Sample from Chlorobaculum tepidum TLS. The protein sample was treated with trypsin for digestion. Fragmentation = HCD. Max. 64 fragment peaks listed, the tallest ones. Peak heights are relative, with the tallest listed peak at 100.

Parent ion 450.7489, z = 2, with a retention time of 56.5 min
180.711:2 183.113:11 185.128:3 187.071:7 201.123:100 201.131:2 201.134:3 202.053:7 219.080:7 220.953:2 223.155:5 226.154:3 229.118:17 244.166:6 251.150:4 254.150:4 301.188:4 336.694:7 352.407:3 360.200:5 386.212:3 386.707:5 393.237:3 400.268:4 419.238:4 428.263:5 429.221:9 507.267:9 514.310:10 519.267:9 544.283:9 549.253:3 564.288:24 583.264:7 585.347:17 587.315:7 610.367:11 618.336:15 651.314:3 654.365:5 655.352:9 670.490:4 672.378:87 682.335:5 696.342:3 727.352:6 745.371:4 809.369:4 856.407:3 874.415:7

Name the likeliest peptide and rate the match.
DLSANRPK
Est. probability: 99%

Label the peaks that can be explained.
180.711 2 unassigned
183.113 11 unassigned
185.128 3 unassigned
187.071 7 unassigned
201.123 100 a2
201.131 2 unassigned
201.134 3 unassigned
202.053 7 unassigned
219.080 7 unassigned
220.953 2 unassigned
223.155 5 unassigned
226.154 3 y2-H2O
229.118 17 b2
244.166 6 y2
251.150 4 unassigned
254.150 4 unassigned
301.188 4 unassigned
336.694 7 y6++
352.407 3 unassigned
360.200 5 unassigned
386.212 3 unassigned
386.707 5 unassigned
393.237 3 y7++
400.268 4 y3
419.238 4 unassigned
428.263 5 unassigned
429.221 9 internal-SANR
507.267 9 unassigned
514.310 10 y4
519.267 9 unassigned
544.283 9 unassigned
549.253 3 unassigned
564.288 24 unassigned
583.264 7 unassigned
585.347 17 y5
587.315 7 unassigned
610.367 11 unassigned
618.336 15 unassigned
651.314 3 unassigned
654.365 5 y6-H2O
655.352 9 y6-NH3
670.490 4 unassigned
672.378 87 y6
682.335 5 unassigned
696.342 3 unassigned
727.352 6 unassigned
745.371 4 unassigned
809.369 4 unassigned
856.407 3 unassigned
874.415 7 unassigned

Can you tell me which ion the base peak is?
Peak at m/z 201.123, assigned a2: the first 2 residues (DL), charge 1+, minus CO.

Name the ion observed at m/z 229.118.
m/z: 229.118 | Ion: b2 | Description: the first 2 residues (DL), charge 1+

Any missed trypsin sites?
None present.